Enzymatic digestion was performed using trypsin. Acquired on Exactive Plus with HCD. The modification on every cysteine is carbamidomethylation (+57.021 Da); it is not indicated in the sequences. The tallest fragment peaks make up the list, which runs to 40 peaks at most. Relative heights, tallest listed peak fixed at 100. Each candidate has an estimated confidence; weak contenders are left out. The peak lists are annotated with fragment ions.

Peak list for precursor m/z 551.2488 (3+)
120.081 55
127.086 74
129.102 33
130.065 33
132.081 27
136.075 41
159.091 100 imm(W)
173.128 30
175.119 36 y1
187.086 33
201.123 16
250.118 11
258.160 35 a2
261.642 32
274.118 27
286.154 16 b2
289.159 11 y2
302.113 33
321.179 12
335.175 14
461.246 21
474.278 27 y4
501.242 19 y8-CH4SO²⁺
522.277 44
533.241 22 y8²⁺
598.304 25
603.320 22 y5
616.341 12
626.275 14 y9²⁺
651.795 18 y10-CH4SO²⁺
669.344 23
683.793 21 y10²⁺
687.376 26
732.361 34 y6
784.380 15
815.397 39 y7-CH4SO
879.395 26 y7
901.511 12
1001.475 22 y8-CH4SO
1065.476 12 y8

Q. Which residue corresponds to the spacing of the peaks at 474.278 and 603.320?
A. The gap comes to 129.042. The residue that fits is glutamate (E), residue mass 129.043.

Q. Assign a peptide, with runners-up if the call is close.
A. VWDWWM(ox)EEGKNR (very high)

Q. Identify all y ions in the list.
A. y1, y2, y4, y5, y6, y7, y8, y9 and y10.